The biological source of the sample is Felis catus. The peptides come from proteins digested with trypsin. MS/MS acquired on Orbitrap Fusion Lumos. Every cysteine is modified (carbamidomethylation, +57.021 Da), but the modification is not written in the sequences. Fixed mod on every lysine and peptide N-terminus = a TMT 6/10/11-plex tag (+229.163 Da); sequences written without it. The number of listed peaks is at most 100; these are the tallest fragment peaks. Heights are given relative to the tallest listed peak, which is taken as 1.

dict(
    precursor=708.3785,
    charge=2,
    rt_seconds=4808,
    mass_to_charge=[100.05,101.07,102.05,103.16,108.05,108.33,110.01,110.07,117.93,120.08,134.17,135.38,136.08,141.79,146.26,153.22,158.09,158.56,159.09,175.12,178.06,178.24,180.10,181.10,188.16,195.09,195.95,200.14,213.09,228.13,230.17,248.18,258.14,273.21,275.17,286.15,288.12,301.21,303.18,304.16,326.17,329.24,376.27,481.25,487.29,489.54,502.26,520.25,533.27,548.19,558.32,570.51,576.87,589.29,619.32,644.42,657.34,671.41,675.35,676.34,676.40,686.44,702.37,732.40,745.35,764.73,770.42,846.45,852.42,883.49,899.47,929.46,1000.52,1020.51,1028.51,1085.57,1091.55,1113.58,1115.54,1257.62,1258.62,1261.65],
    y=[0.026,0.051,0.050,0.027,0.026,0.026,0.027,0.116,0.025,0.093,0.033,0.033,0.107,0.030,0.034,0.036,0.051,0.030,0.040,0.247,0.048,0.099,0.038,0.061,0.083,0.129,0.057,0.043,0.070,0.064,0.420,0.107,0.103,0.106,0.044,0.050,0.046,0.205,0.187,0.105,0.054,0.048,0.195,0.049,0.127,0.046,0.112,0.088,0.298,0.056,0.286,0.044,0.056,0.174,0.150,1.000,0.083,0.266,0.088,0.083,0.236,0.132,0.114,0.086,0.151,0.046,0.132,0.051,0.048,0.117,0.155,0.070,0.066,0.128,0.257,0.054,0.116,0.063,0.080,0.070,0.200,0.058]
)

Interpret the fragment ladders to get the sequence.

In neutral form, the 2+ precursor at m/z 708.3785 has a mass of 1414.742 Da.

y ions read from the C-terminal end; the starting point is water plus a proton (19.018):
y1 175.12: +156.10 = R
y2 303.18: +128.06 = Q
y4 533.27: +230.09 = tentatively E + T, or M + V, order unknown
y6 745.35: +212.08 = tentatively D + P, order unknown
y8 929.46: +184.11 = tentatively A + L/I, order unknown
y9 1115.54: +186.08 = W
MH+ exceeds the last y ion by 300.21, corresponding to A with the terminal +229.16

Start at 1.007 (a proton) and follow the b series from the N-terminus:
b1 301.21: +300.20 = A with the terminal +229.16
b2 487.29: +186.08 = W
b3 558.32: +71.03 = A
b4 671.41: +113.09 = L/I
b6 883.49: +212.08 = tentatively D + P, order unknown
b8 1113.58: +230.09 = tentatively E + T, or M + V, order unknown
From the last b ion to the whole peptide (MH+, less water): 284.16 = tentatively Q + R, order unknown

The steps fix AWAL(212.08 Da)(230.09 Da)QR, where a mass stands for residues that they leave open. Read L as L or I.

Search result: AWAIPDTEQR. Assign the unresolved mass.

Gap 212.08 -> PD (212.080)
Gap 230.09 -> TE (230.090)
Peptide mass: 1414.741 Da (calculated).

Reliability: 99%
Explained peaks:
imm Q 101.07
imm E 102.05
y1-NH3 158.09
imm W 159.09
y1 175.12
intact tag 230.17
a1 273.21
y2-NH3 286.15
b1 301.21
y2 303.18
int(IPD) 326.17
b2 487.29
y4 533.27
b3 558.32
b4 671.41
y6 745.35
b6 883.49
y8 929.46
a8 1085.57
b8 1113.58
y9 1115.54